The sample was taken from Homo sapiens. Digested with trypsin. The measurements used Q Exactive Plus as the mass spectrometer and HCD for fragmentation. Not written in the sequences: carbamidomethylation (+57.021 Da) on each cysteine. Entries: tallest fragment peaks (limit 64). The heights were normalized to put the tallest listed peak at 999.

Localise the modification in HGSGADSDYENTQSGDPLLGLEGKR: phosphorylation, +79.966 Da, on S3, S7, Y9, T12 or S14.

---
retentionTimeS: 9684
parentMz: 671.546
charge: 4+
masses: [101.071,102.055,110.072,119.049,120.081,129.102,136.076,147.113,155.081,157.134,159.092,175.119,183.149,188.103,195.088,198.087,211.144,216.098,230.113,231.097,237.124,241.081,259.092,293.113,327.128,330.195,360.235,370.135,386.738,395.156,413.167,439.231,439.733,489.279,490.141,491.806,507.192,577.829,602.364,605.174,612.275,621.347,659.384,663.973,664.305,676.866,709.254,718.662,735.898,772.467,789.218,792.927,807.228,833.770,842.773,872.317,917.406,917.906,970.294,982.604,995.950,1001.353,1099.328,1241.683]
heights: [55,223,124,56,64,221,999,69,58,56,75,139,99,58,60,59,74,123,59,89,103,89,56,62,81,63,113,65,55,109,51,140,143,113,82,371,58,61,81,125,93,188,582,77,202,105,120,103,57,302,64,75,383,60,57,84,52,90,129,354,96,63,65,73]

The modified site is S3, giving HGS(ph)GADSDYENTQSGDPLLGLEGKR. The assignment to S3 agrees with b5 at 490.141 and b6 at 605.174, while the assignment to S7 does not. b5 at 490.141, b6 at 605.174 and b8 at 807.228 will fit S3 but will not fit Y9. It is S3, and not T12, that fits b6 at 605.174, b8 at 807.228 and b9 at 970.294.

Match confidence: 0.98
Ion assignments: 101.071 immonium Q; 102.055 immonium E; 110.072 immonium H; 136.076 immonium Y; 175.119 y1; 183.149 int(PL-CO); 188.103 int(NT-CO); 195.088 b2; 198.087 int(NT-H2O); 211.144 int(PL); 216.098 int(NT); 230.113 int(TQ); 293.113 int(YE); 330.195 y6++; 360.235 y3; 386.738 y7++; 489.279 y4; 490.141 b5; 491.806 y9++; 507.192 b6-H3PO4; 577.829 y11++; 602.364 y5; 605.174 b6; 621.347 y12++; 659.384 y6; 676.866 y13-NH3++; 709.254 b8-H3PO4; 735.898 y14++; 772.467 y7; 789.218 b8-H2O; 792.927 y15++; 807.228 b8; 842.773 b16-NH3++; 872.317 b9-H3PO4; 970.294 b9; 982.604 y9; 1001.353 b10-H3PO4; 1099.328 b10; 1241.683 y12